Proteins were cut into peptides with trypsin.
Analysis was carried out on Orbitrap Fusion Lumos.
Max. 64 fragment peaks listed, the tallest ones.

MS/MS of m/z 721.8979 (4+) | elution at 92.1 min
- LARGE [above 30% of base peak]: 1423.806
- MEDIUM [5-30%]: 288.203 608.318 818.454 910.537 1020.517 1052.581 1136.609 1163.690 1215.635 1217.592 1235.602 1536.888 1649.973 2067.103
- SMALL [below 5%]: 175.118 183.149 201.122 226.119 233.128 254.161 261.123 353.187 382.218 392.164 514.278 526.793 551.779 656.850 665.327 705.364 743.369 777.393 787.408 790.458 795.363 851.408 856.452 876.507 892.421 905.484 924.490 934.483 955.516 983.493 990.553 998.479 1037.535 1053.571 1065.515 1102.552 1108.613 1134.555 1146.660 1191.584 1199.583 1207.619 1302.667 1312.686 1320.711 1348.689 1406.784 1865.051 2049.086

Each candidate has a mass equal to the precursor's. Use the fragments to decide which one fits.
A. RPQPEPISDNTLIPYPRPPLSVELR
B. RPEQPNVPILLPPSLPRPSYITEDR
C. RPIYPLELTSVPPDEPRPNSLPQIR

Answer: A (RPQPEPISDNTLIPYPRPPLSVELR). Count the b and y ions that match: 21 for A, 3 for B and 3 for C.

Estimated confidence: very high, 99%
Assigned peaks: 175.118 y1; 288.203 y2; 910.537 y8; 1163.690 y10; 1423.806 y12; 1536.888 y13; 1649.973 y14; 1865.051 y16; 990.553 y17^2; 2067.103 y18; 254.161 b2; 382.218 b3; 608.318 b5; 705.364 b6; 353.187 b6^2; 818.454 b7; 905.484 b8; 1020.517 b9; 1134.555 b10; 1235.602 b11; 1348.689 b12; 1146.660 y10-NH3; 1406.784 y12-NH3; 1217.592 b11-H2O; 790.458 a7; 201.122 int IS; 226.119 int PQ; 233.128 int PY-CO; 261.123 int PY; 514.278 int PYPR